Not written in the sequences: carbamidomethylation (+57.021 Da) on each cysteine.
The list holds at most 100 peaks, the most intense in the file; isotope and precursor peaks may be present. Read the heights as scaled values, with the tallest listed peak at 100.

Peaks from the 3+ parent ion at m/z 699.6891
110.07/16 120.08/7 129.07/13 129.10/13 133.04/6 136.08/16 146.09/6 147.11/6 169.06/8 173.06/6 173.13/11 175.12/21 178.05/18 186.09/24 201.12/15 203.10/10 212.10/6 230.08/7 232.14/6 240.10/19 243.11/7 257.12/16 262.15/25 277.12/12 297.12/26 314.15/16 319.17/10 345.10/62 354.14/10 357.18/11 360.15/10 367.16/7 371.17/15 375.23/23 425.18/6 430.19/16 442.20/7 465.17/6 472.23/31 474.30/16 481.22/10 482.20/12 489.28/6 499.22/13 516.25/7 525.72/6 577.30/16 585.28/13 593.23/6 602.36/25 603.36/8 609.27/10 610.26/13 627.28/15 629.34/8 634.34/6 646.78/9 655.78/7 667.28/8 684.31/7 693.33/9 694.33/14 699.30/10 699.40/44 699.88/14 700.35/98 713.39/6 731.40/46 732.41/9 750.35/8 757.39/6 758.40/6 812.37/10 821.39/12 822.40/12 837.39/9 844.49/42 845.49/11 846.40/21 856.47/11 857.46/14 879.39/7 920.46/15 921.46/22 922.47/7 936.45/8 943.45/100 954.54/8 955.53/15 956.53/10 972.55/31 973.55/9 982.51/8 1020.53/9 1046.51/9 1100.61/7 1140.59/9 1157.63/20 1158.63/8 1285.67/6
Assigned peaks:
175.12: y1 +R
262.15: y2 +S
375.23: y3 +I
474.30: y4 +V
602.36: y5 +Q
731.40: y6 +Q[Deamidated]
844.49: y7 +L
972.55: y8 +Q
1100.61: y9 +Q
1157.63: y10 +G
257.12: b2 +QQ
314.15: b3 +G
371.17: b4 +G
499.22: b5 +Q
627.28: b6 +Q
684.31: b7 +G
812.37: b8 +Q
713.39: y6-H2O
954.54: y8-H2O
955.53: y8-NH3
1140.59: y10-NH3
634.34: y11-H2O²⁺
240.10: b2-NH3
297.12: b3-NH3
354.14: b4-NH3
481.22: b5-H2O
482.20: b5-NH3
609.27: b6-H2O
610.26: b6-NH3
667.28: b7-NH3
243.11: QGG internal
357.18: Q[Deamidated]QV internal
442.20: QQGQ internal
603.36: y5 isotope
732.41: y6 isotope
845.49: y7 isotope
956.53: y8-NH3 isotope
973.55: y8 isotope
1158.63: y10 isotope
Possible identities:
- QQGGQQGQQGQQLQ[Deamidated]QVISR (prob. 0.98)
PTMs: deamidation on Q14
Precursor error: +4.6 ppm
Share of listed intensity explained: 39%
Bonds covered: 17 of 18
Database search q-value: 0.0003
Protein: (rape) hypothetical protein (DARMORV10_A01P18330.1, A0A816XTY0)
Position in protein: 133-151
Organism: Brassica napus
Measured neutral mass: 2096.045 Da
Stretches of unproven order: none

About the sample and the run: The sample: organism: Brassica napus; material: rapeseed protein isolate; extract: alkaline extraction, acid precipitation, soluble at pH 7.2, ultrafiltration 3 kDa. Proteolysis was carried out with trypsin. Fragmentation: HCD; instrument: Orbitrap Exploris 480.